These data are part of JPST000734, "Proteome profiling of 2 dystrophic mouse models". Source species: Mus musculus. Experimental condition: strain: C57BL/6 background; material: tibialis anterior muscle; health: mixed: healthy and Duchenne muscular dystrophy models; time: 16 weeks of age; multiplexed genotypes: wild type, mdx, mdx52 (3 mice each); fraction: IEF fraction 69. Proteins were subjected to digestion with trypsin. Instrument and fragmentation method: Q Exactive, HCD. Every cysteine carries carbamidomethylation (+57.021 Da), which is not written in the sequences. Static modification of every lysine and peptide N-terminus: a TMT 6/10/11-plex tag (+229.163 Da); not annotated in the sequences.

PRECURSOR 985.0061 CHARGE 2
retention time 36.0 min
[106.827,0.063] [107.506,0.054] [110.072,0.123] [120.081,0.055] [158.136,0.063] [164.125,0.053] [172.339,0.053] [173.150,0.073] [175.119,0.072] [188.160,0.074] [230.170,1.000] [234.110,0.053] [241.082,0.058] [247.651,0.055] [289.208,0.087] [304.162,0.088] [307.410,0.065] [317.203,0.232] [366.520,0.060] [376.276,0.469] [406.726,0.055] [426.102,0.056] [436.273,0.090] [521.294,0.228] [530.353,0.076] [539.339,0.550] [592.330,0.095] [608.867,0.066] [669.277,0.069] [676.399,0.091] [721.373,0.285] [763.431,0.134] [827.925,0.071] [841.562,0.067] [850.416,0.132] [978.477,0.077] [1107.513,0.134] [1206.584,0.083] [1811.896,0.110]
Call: SFGAEEQEVSHYK
Match confidence: confident, 99%
PTMs: only the fixed ones; Chemical formula: C82[13C]8H135N19[15N]2O28; Theoretical neutral mass: 1967.9995 Da; Mass error: -0.9 ppm; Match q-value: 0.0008; Protein: Antigen peptide transporter 2 (Tap2, P36371); Observed mass: 1967.998 Da
Interpreted peaks:
376.276  y(1)
539.339  y(2)
676.399  y(3)
763.431  y(4)
317.203  b(1)
521.294  b(3)
592.330  b(4)
721.373  b(5)
850.416  b(6)
978.477  b(7)
1107.513  b(8)
1206.584  b(9)
289.208  a(1)
436.273  a(2)
110.072  imm. H
120.081  imm. F
230.170  intact tag